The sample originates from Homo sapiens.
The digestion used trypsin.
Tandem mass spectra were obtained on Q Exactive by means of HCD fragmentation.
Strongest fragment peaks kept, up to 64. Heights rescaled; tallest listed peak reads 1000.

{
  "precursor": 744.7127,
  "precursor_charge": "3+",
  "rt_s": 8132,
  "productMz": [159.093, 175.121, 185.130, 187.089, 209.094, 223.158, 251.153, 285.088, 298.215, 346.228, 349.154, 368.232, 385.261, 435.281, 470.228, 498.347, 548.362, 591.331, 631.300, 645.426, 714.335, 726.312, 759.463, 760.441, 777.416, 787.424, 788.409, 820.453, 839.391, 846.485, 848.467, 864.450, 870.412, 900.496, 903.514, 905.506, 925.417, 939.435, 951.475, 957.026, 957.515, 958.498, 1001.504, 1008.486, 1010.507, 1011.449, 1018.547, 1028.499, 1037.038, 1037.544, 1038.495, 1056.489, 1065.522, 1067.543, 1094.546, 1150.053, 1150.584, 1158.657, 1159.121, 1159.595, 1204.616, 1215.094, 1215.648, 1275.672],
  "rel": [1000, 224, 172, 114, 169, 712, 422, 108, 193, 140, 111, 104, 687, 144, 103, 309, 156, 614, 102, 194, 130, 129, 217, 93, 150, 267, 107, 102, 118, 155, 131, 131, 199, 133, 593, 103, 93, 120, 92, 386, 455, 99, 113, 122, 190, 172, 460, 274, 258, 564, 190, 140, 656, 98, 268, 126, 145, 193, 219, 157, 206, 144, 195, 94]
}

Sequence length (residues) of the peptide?
Length: 19 residues.

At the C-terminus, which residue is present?
That is arginine (R).

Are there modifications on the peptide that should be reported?
Yes, it carries carbamidomethylation on C5.

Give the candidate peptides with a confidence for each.
QPPPC(+57.02)YLTAWDGSNFLPLR
P(correct): 99%
Runners-up: none

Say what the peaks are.
159.093 -> Imm-W | 175.121 -> y1 | 209.094 -> b2-17 | 349.154 -> internal-SNF | 368.232 -> y3-17 | 385.261 -> y3 | 498.347 -> y4 | 631.300 -> internal-PPC(+57.02)YL | 645.426 -> y5 | 726.312 -> b6-17 | 759.463 -> y6 | 839.391 -> b7-17 | 846.485 -> y7 | 903.514 -> y8 | 1001.504 -> y9-17 | 1018.547 -> y9 | 1028.499 -> b9 | 1204.616 -> y10 | 1275.672 -> y11

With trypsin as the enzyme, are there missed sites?
Missed sites: 0.

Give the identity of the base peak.
m/z 159.093 is identified as Imm-W, representing the immonium ion of tryptophan.

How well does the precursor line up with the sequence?
+14.7 ppm, based on a calculated m/z of 744.7017.